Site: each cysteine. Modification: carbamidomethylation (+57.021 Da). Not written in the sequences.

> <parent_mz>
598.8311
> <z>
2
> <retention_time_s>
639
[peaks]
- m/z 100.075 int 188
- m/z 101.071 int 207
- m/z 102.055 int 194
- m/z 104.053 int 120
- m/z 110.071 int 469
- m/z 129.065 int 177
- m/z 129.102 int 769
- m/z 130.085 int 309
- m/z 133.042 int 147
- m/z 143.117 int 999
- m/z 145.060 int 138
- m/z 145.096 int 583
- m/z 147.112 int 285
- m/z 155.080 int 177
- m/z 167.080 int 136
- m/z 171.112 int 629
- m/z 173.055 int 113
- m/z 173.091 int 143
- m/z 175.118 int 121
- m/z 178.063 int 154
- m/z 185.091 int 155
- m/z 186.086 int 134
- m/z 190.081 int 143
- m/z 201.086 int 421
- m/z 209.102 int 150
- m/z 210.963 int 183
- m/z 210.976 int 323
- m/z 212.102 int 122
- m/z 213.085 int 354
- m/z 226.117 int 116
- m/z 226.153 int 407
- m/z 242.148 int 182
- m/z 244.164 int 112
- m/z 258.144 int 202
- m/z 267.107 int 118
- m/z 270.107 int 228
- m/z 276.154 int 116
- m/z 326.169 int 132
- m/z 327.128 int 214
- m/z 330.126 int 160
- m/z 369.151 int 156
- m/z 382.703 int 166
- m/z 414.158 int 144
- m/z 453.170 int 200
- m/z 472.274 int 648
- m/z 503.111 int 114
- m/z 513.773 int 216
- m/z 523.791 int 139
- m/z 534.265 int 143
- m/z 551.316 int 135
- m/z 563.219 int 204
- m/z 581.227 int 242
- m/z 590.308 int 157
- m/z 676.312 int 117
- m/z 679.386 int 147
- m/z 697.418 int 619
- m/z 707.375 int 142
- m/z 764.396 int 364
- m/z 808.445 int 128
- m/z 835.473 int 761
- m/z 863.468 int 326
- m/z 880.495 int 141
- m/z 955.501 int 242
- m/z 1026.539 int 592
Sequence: AVAEEPKPVEK (99%)
PTMs: none | Theoretical neutral mass: 1195.6449 Da | Precursor mass error: +2.3 ppm | Bonds covered: 6 of 10 | Source protein: Apoptotic chromatin condensation inducer in the nucleus-like isoform X1 (LOC116289686, A0A6P8H7U3) | Order taken from the database: A1-V2, P6-K7, P8-V9
Annotation: 147.11 y1 +K | 276.15 y2 +E | 472.27 y4 +PV | 697.42 y6 +PK | 955.50 y8 +EE | 1026.54 y9 +A | 513.77 y9^2 | 171.11 b2 +AV | 242.15 b3 +A | 129.10 y1-18 | 130.09 y1-17 | 258.14 y2-18 | 808.45 y7-18 | 707.38 b7-18 | 143.12 a2 | 590.31 precursor-17^2 | 326.17 PVE internal | 330.13 AEE internal | 551.32 PKPVE internal | 102.06 imm. E

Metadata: The biological material was derived from Actinia fragacea. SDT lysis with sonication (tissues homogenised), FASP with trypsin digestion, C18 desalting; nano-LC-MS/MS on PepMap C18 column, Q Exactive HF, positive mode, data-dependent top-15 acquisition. Recorded for this sample: extract: SDT buffer protein extract, trypsin digest. Proteolytic enzyme: trypsin. The instrument was Q Exactive HF.